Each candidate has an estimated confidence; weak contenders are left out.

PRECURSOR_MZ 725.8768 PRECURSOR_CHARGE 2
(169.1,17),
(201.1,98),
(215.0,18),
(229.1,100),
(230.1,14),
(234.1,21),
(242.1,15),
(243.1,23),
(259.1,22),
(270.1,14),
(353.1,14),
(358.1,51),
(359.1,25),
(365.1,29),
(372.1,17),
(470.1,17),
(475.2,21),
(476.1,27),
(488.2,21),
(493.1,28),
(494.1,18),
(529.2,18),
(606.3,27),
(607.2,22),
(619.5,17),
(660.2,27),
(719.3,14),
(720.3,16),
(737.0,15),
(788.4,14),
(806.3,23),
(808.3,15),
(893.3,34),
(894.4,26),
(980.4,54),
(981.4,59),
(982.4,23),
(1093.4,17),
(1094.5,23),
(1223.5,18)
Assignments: 234.1 y2 | 365.1 y3 | 493.1 y4 | 606.3 y5 | 719.3 y6 | 806.3 y7 | 893.3 y8 | 980.4 y9 | 1093.4 y10 | 229.1 b2 | 358.1 b3 | 475.2 y4-H2O | 476.1 y4-NH3 | 788.4 y7-H2O | 201.1 a2
Likeliest peptide: VEELSSSLLQMSK
Reliability: 99%
Modifications: none
Chemical formula: C61H107N15O23S
Calculated mass: 1449.7385 Da
Precursor error: +0.4 ppm
Matched intensity: 52%
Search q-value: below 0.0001
Observed mass: 1449.739 Da
Residues whose order the peaks leave open: V1-E2, S12-K13

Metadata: The sample originates from Trichodesmium erythraeum IMS101. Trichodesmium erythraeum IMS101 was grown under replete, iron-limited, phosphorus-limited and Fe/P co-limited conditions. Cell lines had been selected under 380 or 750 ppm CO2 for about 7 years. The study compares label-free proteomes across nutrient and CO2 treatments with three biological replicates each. Experimental condition: strain: IMS101. Proteolysis was carried out with trypsin. The mass spectrometer used for acquisition was Orbitrap Fusion. Fragment m/z values are accurate only to about 0.5.